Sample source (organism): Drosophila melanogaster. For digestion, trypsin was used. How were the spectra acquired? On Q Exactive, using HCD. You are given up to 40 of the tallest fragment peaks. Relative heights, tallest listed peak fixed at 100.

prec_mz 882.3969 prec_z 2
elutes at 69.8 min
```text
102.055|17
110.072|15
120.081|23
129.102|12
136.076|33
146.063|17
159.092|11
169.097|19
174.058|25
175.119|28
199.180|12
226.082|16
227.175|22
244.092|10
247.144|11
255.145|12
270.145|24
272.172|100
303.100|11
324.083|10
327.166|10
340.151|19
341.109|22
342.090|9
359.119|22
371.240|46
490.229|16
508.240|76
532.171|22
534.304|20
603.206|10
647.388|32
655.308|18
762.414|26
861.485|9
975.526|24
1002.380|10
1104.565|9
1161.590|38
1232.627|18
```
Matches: {"[Acetyl]-MENDAGENVDLYVPR": "confident, 99%"}
Modified residues: acetylation on the N-terminus
Elemental formula: C74H114N20O28S
Backbone bonds with an ion: 13 of 14
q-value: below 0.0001
Neutral mass: 1762.779 Da
Order taken from the database: N3-D4
Identified fragments: 175.119 y1 | 272.172 y2 | 371.240 y3 | 534.304 y4 | 647.388 y5 | 762.414 y6 | 861.485 y7 | 975.526 y8 | 1104.565 y9 | 1161.590 y10 | 1232.627 y11 | 174.058 b1 | 303.100 b2 | 532.171 b4 | 603.206 b5 | 1002.380 b9 | 255.145 y2-NH3 | 146.063 a1 | 226.082 internal-EN-H2O | 244.092 internal-EN | 341.109 internal-END-H2O | 359.119 internal-END | 102.055 Imm-E | 136.076 Imm-Y